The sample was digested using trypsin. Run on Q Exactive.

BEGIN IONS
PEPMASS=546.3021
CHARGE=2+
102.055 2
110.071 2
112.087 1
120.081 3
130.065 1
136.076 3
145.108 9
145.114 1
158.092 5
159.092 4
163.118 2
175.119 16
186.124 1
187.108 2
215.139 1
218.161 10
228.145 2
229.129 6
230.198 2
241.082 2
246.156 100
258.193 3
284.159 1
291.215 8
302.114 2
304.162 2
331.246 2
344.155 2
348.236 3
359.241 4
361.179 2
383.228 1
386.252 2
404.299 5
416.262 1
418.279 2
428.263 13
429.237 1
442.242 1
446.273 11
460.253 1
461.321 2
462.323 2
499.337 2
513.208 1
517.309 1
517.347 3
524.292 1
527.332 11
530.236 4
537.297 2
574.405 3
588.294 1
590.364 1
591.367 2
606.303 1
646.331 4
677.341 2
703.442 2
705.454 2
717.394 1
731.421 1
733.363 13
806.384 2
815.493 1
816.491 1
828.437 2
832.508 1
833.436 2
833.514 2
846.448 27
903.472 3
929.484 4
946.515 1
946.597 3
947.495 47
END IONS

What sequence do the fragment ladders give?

Converting the precursor at m/z 546.3021 (2+) to neutral mass gives 1090.590 Da.

y ladder from the C-terminus, baseline water + proton = 19.018:
y1 175.119: +156.101 = R
y? 361.179: +186.060 = tentatively W, or A + D, or E + G, order unknown
y? 646.331: +285.152 = tentatively E + R, or V + W, order unknown
y? 733.363: +87.032 = S
From the last y ion up to MH+: 358.23 = tentatively L/I + T, after taking off the terminal +144.10, order unknown

Beginning at a proton (1.007), read the b ions from the N-terminus:
b1 246.156: +245.149 = T with the terminal +144.10
b2 359.241: +113.085 = L/I
b3 446.273: +87.032 = S
b5 731.421: +285.148 = tentatively E + R, or V + W, order unknown
b6 846.448: +115.027 = D
Interval from the last b ion to the full peptide (MH+ less H2O): 227.14 = tentatively A + R, or L/I + N, or Q + V, order unknown

Given the precursor mass, the b ion at 846.448 and the y ion at 175.119 break bonds that are 71.04 apart: A

These steps get as far as (+144.10)-TLS<285.148>DAR, leaving the gaps open. Mass does not tell L from I, so L stands for either.

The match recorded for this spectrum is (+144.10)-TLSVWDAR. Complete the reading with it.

VW accounts for the 285.148 gap (calc. 285.148).
Peptide mass: 1090.589 Da (calculated).

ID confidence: 0.99
Annotation: 175.119 [y1], 361.179 [y3], 646.331 [y5], 733.363 [y6], 246.156 [b1], 359.241 [b2], 446.273 [b3], 731.421 [b5], 846.448 [b6], 158.092 [y1-NH3], 228.145 [y2-H2O], 229.129 [y2-NH3], 344.155 [y3-NH3], 530.236 [y4-NH3], 428.263 [b3-H2O], 527.332 [b4-H2O], 828.437 [b6-H2O], 218.161 [a1], 331.246 [a2], 418.279 [a3], 537.297 [p-H2O²⁺], 187.108 [int SV], 302.114 [int WD], 112.087 [imm R-NH3], 159.092 [imm W], 145.108 [tag ion]